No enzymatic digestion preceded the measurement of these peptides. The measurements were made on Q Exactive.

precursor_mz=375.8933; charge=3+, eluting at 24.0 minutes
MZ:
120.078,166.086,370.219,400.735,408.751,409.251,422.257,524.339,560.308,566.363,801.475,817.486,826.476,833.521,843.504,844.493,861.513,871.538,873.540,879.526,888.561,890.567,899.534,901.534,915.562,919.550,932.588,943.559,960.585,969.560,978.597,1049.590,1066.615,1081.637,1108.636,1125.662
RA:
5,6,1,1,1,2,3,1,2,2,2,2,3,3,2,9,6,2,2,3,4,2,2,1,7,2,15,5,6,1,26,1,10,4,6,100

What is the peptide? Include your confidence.
#1 RPRRPPTVF | 99%

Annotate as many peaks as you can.
1125.662 -> parent, 932.588 -> a8, 844.493 -> b7-NH3, 960.585 -> b8, 861.513 -> b7, 166.086 -> y1, 943.559 -> b8-NH3, 833.521 -> a7, 422.257 -> b7-H2O^2, 560.308 -> y5, 566.363 -> b4, 843.504 -> b7-H2O, 969.560 -> y8, 370.219 -> parent-NH3^3